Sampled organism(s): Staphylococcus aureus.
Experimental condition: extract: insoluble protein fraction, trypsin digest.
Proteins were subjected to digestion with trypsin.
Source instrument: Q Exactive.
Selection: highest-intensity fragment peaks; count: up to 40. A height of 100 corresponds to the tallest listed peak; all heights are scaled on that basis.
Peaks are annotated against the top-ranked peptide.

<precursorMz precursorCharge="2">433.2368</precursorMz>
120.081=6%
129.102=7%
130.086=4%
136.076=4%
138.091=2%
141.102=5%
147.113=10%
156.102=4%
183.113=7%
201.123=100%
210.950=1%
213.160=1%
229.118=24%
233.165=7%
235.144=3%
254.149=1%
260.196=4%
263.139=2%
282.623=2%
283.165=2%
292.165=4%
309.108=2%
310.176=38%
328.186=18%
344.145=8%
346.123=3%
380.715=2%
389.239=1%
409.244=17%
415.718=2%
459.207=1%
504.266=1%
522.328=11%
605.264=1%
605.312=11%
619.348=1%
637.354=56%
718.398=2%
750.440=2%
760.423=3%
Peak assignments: y1 147.113; y2 310.176; y3 409.244; y4 522.328; y5 637.354; y6 750.440; b2 229.118; b3 344.145; y1-18 129.102; y1-17 130.086; y2-18 292.165; y5-18 619.348; a2 201.123; internal-IV 213.160; internal-VY-28 235.144; internal-VY 263.139; internal-DIV 328.186; imm Y 136.076
First choice: DLDIVYK
Match probability: 0.99
Close rivals: none found
Precursor error: -0.3 ppm; Intensity explained: 81%; Cleavages seen: 6 of 6; Taxon: Staphylococcus aureus; Measured neutral mass: 864.459 Da